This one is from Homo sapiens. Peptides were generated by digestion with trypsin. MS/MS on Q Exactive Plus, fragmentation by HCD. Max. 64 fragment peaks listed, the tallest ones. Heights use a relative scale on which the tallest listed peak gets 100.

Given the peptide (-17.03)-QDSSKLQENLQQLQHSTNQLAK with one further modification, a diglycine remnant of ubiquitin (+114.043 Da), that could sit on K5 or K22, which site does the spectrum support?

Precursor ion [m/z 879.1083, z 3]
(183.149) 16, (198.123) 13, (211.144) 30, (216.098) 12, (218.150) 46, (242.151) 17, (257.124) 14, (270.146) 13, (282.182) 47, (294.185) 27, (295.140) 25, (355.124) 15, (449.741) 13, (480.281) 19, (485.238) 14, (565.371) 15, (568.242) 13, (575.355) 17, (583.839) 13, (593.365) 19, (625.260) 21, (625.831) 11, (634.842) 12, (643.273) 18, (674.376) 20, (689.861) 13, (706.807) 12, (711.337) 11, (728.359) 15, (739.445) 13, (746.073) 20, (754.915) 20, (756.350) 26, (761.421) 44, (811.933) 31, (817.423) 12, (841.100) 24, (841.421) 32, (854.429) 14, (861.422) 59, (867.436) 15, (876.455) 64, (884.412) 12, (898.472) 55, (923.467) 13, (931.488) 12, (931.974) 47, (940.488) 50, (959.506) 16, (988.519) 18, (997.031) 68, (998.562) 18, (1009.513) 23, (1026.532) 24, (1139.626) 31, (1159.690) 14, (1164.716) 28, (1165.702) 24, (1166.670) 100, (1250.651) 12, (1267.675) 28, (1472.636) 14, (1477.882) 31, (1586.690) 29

With the modification at K5, the peptide reads (-17.03)-QDSSK(+114.04)LQENLQQLQHSTNQLAK. There is a fit between y15++ at 876.455, y8 at 898.472 and y17++ at 997.031 and K5, and none between y15++ at 876.455, y8 at 898.472 and y17++ at 997.031 and K22.

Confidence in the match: firm
Marked peaks: y2 = 218.150 | y6 = 674.376 | y7 = 761.421 | y8 = 898.472 | y8++ = 449.741 | y9 = 1026.532 | y10 = 1139.626 | y11 = 1267.675 | y13++ = 754.915 | y14++ = 811.933 | y15++ = 876.455 | y16++ = 940.488 | y17++ = 997.031 | b5 = 643.273 | b6 = 756.350 | b7 = 884.412 | y9-NH3 = 1009.513 | y11-NH3 = 1250.651 | y11-NH3++ = 625.831 | y12-NH3++ = 689.861 | y15-H2O++ = 867.436 | y16-H2O++ = 931.488 | y16-NH3++ = 931.974 | y17-NH3++ = 988.519 | b5-H2O = 625.260 | a6 = 728.359 | int TN = 216.098 | int LQ = 242.151 | int QQ = 257.124 | int LQEN = 485.238